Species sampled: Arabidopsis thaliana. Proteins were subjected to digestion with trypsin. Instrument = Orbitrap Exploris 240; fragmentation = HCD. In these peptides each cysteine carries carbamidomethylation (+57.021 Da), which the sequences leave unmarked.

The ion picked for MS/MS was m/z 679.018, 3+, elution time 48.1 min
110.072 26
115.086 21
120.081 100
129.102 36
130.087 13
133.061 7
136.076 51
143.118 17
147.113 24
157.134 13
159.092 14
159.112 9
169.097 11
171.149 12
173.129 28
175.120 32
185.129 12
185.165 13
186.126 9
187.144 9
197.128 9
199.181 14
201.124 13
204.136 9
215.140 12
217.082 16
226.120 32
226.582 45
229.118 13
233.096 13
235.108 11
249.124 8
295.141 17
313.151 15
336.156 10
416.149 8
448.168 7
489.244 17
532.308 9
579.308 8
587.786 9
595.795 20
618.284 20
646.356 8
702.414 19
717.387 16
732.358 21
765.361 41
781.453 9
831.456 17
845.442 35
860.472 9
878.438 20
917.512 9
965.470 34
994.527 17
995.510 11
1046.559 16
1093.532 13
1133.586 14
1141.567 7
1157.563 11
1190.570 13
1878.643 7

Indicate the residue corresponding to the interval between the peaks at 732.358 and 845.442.
Delta = 113.084; match: leucine or isoleucine (L/I) (residue mass 113.084).

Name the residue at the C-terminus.
R (arginine).

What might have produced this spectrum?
{"KM[+15.9949]VEVEIPQSLFEEQGR": "99%"}

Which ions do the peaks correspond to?
120.081 = Imm-F | 175.120 = y1 | 295.141 = int(PQS-18) | 313.151 = int(PQS) | 489.244 = y4 | 579.308 = b10(2+) | 595.795 = y10(2+) | 618.284 = y5 | 732.358 = b6 | 765.361 = y6 | 845.442 = b7 | 878.438 = y7 | 965.470 = y8 | 1093.532 = y9 | 1190.570 = y10

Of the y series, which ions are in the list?
y1, y4, y5, y6, y7, y8, y9 and y10.

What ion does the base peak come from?
The peak at m/z 120.081 is the ion Imm-F, which here means the immonium ion of phenylalanine.